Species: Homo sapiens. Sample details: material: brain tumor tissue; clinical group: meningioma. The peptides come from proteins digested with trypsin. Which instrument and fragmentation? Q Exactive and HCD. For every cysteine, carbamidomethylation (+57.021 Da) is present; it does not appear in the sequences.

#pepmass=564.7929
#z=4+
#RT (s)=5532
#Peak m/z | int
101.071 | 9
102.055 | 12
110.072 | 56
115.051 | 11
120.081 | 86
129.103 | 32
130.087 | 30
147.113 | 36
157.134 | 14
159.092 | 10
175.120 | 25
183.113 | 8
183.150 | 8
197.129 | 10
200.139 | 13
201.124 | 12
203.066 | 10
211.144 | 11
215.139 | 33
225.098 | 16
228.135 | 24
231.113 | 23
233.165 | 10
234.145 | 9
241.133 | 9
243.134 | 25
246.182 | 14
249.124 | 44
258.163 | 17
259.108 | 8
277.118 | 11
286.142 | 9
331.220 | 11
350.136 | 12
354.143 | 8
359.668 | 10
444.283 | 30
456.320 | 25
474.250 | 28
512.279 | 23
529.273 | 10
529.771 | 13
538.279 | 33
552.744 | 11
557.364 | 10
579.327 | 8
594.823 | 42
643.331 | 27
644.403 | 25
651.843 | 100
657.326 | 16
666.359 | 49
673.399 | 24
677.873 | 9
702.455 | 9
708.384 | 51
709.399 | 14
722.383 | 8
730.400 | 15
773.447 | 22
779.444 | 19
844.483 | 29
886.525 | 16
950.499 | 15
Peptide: (carb)-AISHEHSPSDLEAHFVPLVK 35%
Marked peaks: 102.055: imm E | 110.072: imm H | 115.051: b1 | 120.081: imm F | 129.103: y1-H2O | 130.087: y1-NH3 | 147.113: y1 | 200.139: a2 | 228.135: b2 | 246.182: y2 | 354.143: int. SHE | 359.668: b6^2+ | 456.320: y4 | 552.744: b10^2+ | 677.873: y12^2+ | 702.455: y6